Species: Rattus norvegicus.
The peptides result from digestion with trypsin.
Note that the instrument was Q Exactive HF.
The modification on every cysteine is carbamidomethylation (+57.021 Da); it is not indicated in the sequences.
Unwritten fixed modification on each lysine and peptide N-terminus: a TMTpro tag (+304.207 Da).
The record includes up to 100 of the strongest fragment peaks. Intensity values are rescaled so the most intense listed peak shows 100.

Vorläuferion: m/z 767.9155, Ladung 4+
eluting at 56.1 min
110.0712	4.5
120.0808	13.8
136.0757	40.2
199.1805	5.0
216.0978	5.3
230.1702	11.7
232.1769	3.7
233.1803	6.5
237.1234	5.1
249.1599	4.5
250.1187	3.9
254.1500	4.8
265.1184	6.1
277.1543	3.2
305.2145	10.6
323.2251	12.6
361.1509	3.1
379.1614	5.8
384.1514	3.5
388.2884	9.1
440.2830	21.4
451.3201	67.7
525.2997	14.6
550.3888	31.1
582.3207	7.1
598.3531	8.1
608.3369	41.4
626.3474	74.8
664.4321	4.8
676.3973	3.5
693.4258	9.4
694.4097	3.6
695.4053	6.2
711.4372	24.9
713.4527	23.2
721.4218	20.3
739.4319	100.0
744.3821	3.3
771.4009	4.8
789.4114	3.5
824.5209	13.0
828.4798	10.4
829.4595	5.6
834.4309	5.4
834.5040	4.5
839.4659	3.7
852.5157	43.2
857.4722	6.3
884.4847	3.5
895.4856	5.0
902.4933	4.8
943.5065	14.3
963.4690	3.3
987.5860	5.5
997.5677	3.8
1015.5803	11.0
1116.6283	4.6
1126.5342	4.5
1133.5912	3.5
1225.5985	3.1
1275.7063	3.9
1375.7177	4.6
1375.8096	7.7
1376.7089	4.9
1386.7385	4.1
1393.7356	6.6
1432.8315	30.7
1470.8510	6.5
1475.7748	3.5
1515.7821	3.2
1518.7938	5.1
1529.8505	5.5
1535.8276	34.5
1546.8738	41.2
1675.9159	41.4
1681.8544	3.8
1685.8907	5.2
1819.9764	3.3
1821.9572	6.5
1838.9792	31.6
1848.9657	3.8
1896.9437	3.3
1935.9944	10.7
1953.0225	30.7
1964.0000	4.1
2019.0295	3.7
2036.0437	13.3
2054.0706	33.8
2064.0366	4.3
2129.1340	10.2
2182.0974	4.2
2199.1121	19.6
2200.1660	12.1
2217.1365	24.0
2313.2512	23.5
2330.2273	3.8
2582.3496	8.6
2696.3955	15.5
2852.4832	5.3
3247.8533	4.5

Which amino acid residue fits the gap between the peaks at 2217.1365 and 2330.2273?
The gap equals 113.0908 and corresponds to leucine or isoleucine (L/I), which has a residue mass of 113.0841.

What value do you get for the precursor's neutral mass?
With 1.00728 as the proton mass, (m/z − 1.00728) × 4 = 3067.633 Da.

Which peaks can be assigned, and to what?
451.32: y_1; 550.39: y_2; 713.45: y_3; 828.48: y_4; 943.51: y_5; 1375.81: y_6; 1432.83: y_7; 1546.87: y_8; 1675.92: y_9; 1838.98: y_10; 1953.02: y_11; 2054.07: y_12; 2217.14: y_13; 2330.23: y_14; 525.30: b_2; 626.35: b_3; 739.43: b_4; 852.52: b_5; 1015.58: b_6; 1116.63: b_7; 1393.74: b_9; 1529.85: y_8-17; 829.46: y_9-18(2+); 1821.96: y_10-17; 1935.99: y_11-17; 2036.04: y_12-18; 2199.11: y_13-18; 608.34: b_3-18; 721.42: b_4-18; 834.50: b_5-18; 997.57: b_6-18; 1375.72: b_9-18; 1376.71: b_9-17; 440.28: a_1; 598.35: a_3; 711.44: a_4; 824.52: a_5; 987.59: a_6; 216.10: int(TN); 237.12: int(YT-28); 249.16: int(IY-28); 265.12: int(YT); 277.15: int(IY); 361.15: int(YTN-18); 379.16: int(YTN); 136.08: immonium Y; 305.21: intact tag

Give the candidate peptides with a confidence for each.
{"YGTLIYTNYENGKDDYVK": "99%"}

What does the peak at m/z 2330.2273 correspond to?
The ion y_14 gives the peak at m/z 2330.2273; it corresponds to the last 14 residues (IYTNYENGKDDYVK), charge 1+.

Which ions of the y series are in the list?
y1, y2, y3, y4, y5, y6, y7, y8, y9, y10, y11, y12, y13 and y14.

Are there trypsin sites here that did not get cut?
Yes, 1; the enzyme did not cut after K13.

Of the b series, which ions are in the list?
b2, b3, b4, b5, b6, b7 and b9.